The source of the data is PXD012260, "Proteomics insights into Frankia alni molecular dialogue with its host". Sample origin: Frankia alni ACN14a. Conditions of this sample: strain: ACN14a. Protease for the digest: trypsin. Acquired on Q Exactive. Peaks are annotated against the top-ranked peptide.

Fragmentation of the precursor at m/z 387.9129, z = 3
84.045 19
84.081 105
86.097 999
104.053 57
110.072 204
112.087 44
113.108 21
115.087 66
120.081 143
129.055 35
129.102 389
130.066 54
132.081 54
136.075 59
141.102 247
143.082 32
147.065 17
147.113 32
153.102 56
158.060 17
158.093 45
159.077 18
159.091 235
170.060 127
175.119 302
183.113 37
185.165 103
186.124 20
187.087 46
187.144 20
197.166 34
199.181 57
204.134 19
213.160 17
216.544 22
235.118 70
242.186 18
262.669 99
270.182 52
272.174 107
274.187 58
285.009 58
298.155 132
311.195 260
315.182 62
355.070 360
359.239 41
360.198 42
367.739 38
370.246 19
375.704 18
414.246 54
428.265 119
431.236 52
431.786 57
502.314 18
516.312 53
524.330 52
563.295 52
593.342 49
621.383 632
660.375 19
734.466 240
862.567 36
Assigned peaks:
175.119 → y1 +R
274.187 → y2 +V
524.330 → y4 +HL
262.669 → y4^2
621.383 → y5 +P
311.195 → y5^2
734.466 → y6 +L
367.739 → y6^2
862.567 → y7 +K
431.786 → y7^2
428.265 → b3 +IWK
158.093 → y1-NH3
370.246 → y3-NH3
516.312 → y8-NH3^2
272.174 → a2
185.165 → internal LV-CO
213.160 → internal LV
235.118 → internal PH
242.186 → internal KL
315.182 → internal WK
84.081 → K-NH3 immonium
86.097 → L/I immonium
110.072 → H immonium
112.087 → R-NH3 immonium
159.091 → W immonium
Peptide call: IWKLPHLVR
Estimated probability: 0.98
Elemental formula: C57H92N16O10 | Precursor mass error: -1.2 ppm | Explained intensity: 60% | Bond coverage: 6 of 8 | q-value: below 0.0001 | Protein match: Glycosyltransferase (FRAAL6265, Q0RCD7) | Organism: Frankia alni